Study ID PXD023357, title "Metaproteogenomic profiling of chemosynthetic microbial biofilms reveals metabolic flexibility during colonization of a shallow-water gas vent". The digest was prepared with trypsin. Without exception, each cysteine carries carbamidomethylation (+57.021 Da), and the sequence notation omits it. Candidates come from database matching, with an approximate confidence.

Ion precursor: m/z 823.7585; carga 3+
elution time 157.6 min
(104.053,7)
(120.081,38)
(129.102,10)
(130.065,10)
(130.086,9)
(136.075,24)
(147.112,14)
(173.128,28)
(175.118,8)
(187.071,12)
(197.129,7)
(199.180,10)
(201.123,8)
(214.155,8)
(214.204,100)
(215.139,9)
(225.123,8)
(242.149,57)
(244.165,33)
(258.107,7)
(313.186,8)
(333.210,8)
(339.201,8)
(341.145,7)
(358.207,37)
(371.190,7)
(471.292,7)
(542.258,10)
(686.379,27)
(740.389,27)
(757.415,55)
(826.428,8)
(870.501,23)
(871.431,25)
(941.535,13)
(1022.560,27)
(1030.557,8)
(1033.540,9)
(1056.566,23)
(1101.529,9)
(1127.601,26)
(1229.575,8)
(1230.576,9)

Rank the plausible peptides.
LQIQEQMTEQIADAIANTINPK
Probability correct: 99%

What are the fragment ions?
104.05: imm(M) | 129.10: y1-18 | 130.09: y1-17 | 147.11: y1 | 187.07: int AD | 197.13: int TI-18 | 214.16: a2 | 215.14: int TI | 225.12: b2-17 | 242.15: b2 | 244.17: y2 | 258.11: int QE | 313.19: int QIA | 358.21: y3 | 371.19: int IQE | 471.29: y4 | 686.38: y6 | 740.39: b6 | 757.42: y7 | 870.50: y8 | 871.43: b7 | 941.54: y9 | 1056.57: y10 | 1101.53: b9 | 1127.60: y11 | 1229.58: b10 | 1230.58: b10 iso1

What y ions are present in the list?
y1, y2, y3, y4, y6, y7, y8, y9, y10 and y11.

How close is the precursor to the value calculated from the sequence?
With a calculated m/z of 823.7600, the error comes to -1.8 ppm.

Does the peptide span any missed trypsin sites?
Missed cleavages: none.

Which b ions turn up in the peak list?
b2, b6, b7, b9 and b10.